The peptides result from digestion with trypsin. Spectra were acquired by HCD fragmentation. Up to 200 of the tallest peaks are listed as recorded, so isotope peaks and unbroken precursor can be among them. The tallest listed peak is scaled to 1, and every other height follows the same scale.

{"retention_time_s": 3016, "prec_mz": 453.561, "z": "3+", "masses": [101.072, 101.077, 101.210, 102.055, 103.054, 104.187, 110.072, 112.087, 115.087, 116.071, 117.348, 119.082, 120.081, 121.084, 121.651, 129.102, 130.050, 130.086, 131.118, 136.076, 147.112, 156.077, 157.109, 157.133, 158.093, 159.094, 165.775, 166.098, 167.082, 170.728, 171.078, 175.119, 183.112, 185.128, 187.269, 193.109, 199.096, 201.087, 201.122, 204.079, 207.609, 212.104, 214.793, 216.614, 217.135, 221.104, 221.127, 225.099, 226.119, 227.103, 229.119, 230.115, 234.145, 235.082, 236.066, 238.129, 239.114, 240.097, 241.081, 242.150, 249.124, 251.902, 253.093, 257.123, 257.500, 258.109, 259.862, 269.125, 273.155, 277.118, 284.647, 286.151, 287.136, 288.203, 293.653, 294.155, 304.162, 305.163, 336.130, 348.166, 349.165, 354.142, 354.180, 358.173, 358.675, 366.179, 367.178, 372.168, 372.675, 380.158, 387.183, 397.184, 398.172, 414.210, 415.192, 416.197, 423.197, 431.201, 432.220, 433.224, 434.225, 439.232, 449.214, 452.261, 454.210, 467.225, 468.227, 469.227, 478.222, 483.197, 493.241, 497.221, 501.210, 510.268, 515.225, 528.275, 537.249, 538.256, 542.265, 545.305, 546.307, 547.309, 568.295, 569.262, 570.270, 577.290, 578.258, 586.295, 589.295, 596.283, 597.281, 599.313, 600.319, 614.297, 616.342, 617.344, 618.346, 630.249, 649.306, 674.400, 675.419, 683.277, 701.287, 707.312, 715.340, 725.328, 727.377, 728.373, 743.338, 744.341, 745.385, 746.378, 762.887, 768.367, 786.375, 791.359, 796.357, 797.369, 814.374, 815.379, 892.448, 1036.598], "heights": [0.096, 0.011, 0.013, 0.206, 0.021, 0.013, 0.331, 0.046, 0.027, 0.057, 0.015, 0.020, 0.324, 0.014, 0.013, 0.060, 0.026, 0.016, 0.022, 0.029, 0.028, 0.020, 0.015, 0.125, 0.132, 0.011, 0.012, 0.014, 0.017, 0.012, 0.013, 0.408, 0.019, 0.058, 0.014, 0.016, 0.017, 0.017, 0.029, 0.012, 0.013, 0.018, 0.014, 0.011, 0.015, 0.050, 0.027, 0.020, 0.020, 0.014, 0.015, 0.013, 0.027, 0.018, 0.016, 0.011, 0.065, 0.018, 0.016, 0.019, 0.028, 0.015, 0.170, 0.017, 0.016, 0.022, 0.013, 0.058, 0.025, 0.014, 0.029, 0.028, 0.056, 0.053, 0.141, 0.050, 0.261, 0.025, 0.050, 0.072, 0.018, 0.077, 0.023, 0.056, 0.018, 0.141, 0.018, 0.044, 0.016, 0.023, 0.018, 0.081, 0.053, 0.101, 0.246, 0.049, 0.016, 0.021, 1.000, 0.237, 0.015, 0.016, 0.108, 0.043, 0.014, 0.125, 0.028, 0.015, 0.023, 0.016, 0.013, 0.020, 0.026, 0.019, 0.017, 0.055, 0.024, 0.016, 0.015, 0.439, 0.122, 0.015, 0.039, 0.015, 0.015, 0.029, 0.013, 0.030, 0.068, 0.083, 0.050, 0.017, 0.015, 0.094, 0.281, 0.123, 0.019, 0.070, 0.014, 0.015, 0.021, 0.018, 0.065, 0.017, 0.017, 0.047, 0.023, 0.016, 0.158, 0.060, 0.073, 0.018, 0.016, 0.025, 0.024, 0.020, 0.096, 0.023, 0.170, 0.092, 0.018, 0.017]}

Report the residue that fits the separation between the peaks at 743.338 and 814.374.
The distance between the peaks is 71.036, which fits the residue mass of alanine (A), 71.037.

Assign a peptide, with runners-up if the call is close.
LDHTFEALQER
Reliability: high, 99%

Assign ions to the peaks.
101.072: immonium Q
102.055: immonium E
110.072: immonium H
112.087: immonium R-NH3
120.081: immonium F
121.084: immonium F iso1
157.109: y1-H2O+
157.133: internal AL-CO
158.093: y1-NH3+
159.094: y1-NH3+ iso1
175.119: y1+
185.128: internal AL
201.087: internal EA
201.122: a2+
207.609: y3-H2O++
216.614: y3++
221.104: internal HT-H2O
221.127: internal TF-CO
225.099: internal DH-CO
229.119: b2+
230.115: internal QE-CO
239.114: internal HT
240.097: internal QE-H2O
242.150: internal LQ
249.124: internal TF
253.093: internal DH
258.109: internal QE
273.155: y4++
277.118: internal FE
286.151: y2-H2O+
287.136: y2-NH3+
304.162: y2+
305.163: y2+ iso1
336.130: internal DHT-H2O
348.166: b3-H2O+
354.142: internal DHT
366.179: b3+
372.168: b6++
414.210: y3-H2O+
415.192: y3-NH3+
416.197: y3-NH3+ iso1
432.220: y3+
433.224: y3+ iso1
434.225: y3+ iso2
439.232: a4+
449.214: b4-H2O+
467.225: b4+
468.227: b4+ iso1
469.227: b4+ iso2
501.210: internal DHTF
515.225: internal HTFE
528.275: y4-NH3+
545.305: y4+
546.307: y4+ iso1
547.309: y4+ iso2
586.295: a5+
596.283: b5-H2O+
599.313: y5-NH3+
614.297: b5+
616.342: y5+
617.344: y5+ iso1
618.346: y5+ iso2
715.340: a6+
725.328: b6-H2O+
727.377: y6-H2O+
743.338: b6+
744.341: b6+ iso1
745.385: y6+
786.375: a7+
796.357: b7-H2O+
814.374: b7+
815.379: b7+ iso1
892.448: y7+

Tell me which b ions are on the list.
b2, b3, b4, b5, b6 and b7.

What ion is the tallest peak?
The peak at m/z 432.220 belongs to y3+, i.e. the last 3 residues (QER), charge 1+.